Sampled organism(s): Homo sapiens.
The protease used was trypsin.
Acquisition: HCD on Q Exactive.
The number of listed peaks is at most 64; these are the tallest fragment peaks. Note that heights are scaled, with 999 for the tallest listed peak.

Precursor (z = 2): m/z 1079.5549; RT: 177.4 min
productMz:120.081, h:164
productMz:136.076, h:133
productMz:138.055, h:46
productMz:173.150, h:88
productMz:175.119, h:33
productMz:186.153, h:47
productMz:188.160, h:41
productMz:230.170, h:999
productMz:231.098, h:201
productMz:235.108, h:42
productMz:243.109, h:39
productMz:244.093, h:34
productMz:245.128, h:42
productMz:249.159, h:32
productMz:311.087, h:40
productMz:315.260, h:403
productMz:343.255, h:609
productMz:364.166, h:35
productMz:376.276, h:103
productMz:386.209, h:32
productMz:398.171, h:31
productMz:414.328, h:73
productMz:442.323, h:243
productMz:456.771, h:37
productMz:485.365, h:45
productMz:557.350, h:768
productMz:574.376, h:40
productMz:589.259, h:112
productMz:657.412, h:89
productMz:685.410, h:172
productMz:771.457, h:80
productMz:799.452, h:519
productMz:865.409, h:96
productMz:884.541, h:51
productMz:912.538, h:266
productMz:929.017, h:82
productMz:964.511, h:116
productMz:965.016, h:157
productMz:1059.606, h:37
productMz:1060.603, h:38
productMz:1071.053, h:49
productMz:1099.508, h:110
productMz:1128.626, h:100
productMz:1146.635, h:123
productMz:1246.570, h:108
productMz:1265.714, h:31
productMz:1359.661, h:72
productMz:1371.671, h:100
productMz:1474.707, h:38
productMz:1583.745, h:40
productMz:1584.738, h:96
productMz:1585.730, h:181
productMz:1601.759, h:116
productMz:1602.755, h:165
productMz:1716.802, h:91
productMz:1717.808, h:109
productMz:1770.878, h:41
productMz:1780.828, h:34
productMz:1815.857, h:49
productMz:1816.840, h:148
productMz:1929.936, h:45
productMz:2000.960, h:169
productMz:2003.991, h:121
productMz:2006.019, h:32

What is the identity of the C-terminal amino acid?
Aspartate (D)

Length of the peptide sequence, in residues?
Residues: 16.

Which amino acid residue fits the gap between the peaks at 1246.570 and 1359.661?
The gap equals 113.091 and corresponds to leucine or isoleucine (L/I), which has a residue mass of 113.084.

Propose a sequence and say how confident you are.
[TMT6plex]-LVDQNIFSFYLSRDPD
Assignment confidence: 0.99

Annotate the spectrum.
- y2, 231.098
- y5, 589.259
- y7, 865.409
- y9, 1099.508
- y10, 1246.570
- y11, 1359.661
- y13, 1601.759
- y14, 1716.802
- y15, 1815.857
- b1, 343.255
- b2, 442.323
- b3, 557.350
- b4, 685.410
- b5, 799.452
- b6, 912.538
- b7, 1059.606
- b8, 1146.635
- b14^2+, 964.511
- y13-H2O, 1583.745
- y13-NH3, 1584.738
- b8-H2O, 1128.626
- a1, 315.260
- a2, 414.328
- a4, 657.412
- a5, 771.457
- a6, 884.541
- parent-NH3^2+, 1071.053
- FS internal, 235.108
- QN internal, 243.109
- DQ internal, 244.093
- SFY internal, 398.171
- F immonium, 120.081
- Y immonium, 136.076
- tag ion, 230.170
- b14^2+ iso1, 965.016
- b7 iso1, 1060.603
- y13-NH3 iso1, 1585.730
- y13 iso1, 1602.755
- y14 iso1, 1717.808

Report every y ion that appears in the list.
y2, y5, y7, y9, y10, y11, y13, y14 and y15.

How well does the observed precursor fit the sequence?
A theoretical m/z of 1079.5545 puts the error at +0.3 ppm.